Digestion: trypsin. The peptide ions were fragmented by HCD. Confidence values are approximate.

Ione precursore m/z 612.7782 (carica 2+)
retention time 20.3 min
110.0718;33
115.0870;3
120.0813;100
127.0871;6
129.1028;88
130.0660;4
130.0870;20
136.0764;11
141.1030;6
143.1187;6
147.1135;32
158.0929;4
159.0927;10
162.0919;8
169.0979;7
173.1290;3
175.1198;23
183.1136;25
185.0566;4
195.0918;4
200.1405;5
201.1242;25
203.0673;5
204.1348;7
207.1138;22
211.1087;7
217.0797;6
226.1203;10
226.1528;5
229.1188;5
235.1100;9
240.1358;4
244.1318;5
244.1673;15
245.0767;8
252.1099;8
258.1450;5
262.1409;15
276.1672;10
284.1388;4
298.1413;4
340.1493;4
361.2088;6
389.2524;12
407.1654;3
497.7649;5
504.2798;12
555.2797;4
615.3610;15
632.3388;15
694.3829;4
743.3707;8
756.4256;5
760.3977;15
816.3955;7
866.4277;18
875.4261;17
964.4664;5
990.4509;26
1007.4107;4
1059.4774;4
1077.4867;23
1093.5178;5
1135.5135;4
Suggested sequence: FSDDQQDITR
Match confidence: 99%
Elemental formula: C50H77N15O21
Monoisotopic mass: 1223.5418 Da
Precursor mass error: +0.0 ppm
Intensity explained: 37%
Bonds covered: 9 of 9
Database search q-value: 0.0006
Measured neutral mass: 1223.542 Da
Residues whose order the peaks leave open: none
Labelled peaks:
110.0718;33 (unassigned)
115.0870;3 (unassigned)
120.0813;100 (imm F)
127.0871;6 (unassigned)
129.1028;88 (unassigned)
130.0660;4 (unassigned)
130.0870;20 (unassigned)
136.0764;11 (unassigned)
141.1030;6 (unassigned)
143.1187;6 (unassigned)
147.1135;32 (unassigned)
158.0929;4 (y1-NH3)
159.0927;10 (unassigned)
162.0919;8 (unassigned)
169.0979;7 (unassigned)
173.1290;3 (unassigned)
175.1198;23 (y1)
183.1136;25 (unassigned)
185.0566;4 (unassigned)
195.0918;4 (unassigned)
200.1405;5 (unassigned)
201.1242;25 (unassigned)
203.0673;5 (unassigned)
204.1348;7 (unassigned)
207.1138;22 (a2)
211.1087;7 (unassigned)
217.0797;6 (unassigned)
226.1203;10 (unassigned)
226.1528;5 (unassigned)
229.1188;5 (unassigned)
235.1100;9 (b2)
240.1358;4 (unassigned)
244.1318;5 (unassigned)
244.1673;15 (unassigned)
245.0767;8 (unassigned)
252.1099;8 (unassigned)
258.1450;5 (unassigned)
262.1409;15 (unassigned)
276.1672;10 (y2)
284.1388;4 (unassigned)
298.1413;4 (unassigned)
340.1493;4 (unassigned)
361.2088;6 (unassigned)
389.2524;12 (y3)
407.1654;3 (unassigned)
497.7649;5 (unassigned)
504.2798;12 (y4)
555.2797;4 (unassigned)
615.3610;15 (unassigned)
632.3388;15 (y5)
694.3829;4 (unassigned)
743.3707;8 (y6-NH3)
756.4256;5 (unassigned)
760.3977;15 (y6)
816.3955;7 (unassigned)
866.4277;18 (unassigned)
875.4261;17 (y7)
964.4664;5 (unassigned)
990.4509;26 (y8)
1007.4107;4 (unassigned)
1059.4774;4 (y9-H2O)
1077.4867;23 (y9)
1093.5178;5 (unassigned)
1135.5135;4 (unassigned)